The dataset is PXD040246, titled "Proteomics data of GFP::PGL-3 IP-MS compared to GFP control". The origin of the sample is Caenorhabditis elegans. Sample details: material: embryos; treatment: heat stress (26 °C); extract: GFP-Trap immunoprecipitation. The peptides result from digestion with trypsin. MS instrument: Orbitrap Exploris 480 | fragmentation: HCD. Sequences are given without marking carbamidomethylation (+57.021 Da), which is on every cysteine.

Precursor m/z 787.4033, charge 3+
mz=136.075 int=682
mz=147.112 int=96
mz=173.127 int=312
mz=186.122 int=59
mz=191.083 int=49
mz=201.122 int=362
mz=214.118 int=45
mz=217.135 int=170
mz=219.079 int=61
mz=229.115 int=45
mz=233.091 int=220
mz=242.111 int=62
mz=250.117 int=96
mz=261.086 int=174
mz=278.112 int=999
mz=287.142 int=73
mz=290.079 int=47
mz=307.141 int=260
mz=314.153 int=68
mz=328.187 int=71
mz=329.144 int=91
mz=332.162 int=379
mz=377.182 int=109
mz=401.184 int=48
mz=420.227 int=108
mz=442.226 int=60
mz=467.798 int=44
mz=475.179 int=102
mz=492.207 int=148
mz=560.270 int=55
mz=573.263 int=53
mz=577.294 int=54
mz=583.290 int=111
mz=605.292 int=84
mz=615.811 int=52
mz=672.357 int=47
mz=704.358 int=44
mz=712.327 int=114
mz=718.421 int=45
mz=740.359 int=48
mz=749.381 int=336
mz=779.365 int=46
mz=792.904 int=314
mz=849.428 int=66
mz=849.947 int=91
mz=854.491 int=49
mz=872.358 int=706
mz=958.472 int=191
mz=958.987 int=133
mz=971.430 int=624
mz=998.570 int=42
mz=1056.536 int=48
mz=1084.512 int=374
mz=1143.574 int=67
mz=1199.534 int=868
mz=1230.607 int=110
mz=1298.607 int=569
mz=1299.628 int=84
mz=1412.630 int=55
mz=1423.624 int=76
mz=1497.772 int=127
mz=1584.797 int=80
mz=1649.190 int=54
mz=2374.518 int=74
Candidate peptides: {"TVMISMISPGISSSDHTLNTLR": 0.99}
Modified residues: none | Formula: C99H170N28O34S2 | Monoisotopic mass: 2359.1876 Da | Error: +0.2 ppm | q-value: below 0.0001 | Source protein: Kinesin-like protein (KLP-7, Q8MYB5) | Position in protein: 621-642 | Precursor neutral mass: 2359.188 Da
Peak labels:
- a2, 173.127
- y3-H2O++, 186.122
- b2, 201.122
- int(SPG), 242.111
- b3-H2O, 314.153
- b3, 332.162
- int(PGISS), 442.226
- y11++, 615.811
- y12++, 672.357
- y14++, 749.381
- y15++, 792.904
- y16++, 849.428
- y7, 854.491
- y18++, 958.472
- y9, 1056.536
- y10, 1143.574
- y11, 1230.607
- y14, 1497.772
- y15, 1584.797